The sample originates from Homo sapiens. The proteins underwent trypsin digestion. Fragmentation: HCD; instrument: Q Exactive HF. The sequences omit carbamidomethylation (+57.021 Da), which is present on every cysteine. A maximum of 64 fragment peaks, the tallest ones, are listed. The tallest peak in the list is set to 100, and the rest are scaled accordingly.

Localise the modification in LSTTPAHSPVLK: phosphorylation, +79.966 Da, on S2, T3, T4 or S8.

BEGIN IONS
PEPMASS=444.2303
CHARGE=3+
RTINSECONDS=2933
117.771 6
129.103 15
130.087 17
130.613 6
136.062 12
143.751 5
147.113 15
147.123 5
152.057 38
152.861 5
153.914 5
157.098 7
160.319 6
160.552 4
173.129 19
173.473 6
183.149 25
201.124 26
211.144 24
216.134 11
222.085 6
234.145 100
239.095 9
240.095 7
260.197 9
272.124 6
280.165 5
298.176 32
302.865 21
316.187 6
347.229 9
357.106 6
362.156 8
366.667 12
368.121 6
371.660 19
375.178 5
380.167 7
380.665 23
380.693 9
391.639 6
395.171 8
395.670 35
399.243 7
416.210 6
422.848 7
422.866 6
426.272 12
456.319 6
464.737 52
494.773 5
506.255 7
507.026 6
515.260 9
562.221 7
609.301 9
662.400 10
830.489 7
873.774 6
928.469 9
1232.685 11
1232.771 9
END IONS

Putting the modification on S8 matches y6 2+ at 380.693, y8 2+ at 464.737 and y8 at 928.469; putting it on T4 does not. Ion evidence (y8 2+ at 464.737, y9 2+ at 515.260 and y8 at 928.469) fits S8, not T3. The ions b2 at 201.124, y8 2+ at 464.737 and y9 2+ at 515.260 fit S8 and not S2. The modification sits at S8, so the peptide is LSTTPAHS[+79.9663]PVLK.

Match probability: 0.99
Marked peaks:
* 129.103 = y1-H2O
* 130.087 = y1-NH3
* 147.113 = y1
* 173.129 = a2
* 201.124 = b2
* 260.197 = y2
* 380.693 = y6 2+
* 416.210 = y7 2+
* 456.319 = y4
* 464.737 = y8 2+
* 506.255 = y9-H2O 2+
* 515.260 = y9 2+
* 609.301 = y11 2+
* 662.400 = y6-H3PO4
* 830.489 = y8-H3PO4
* 928.469 = y8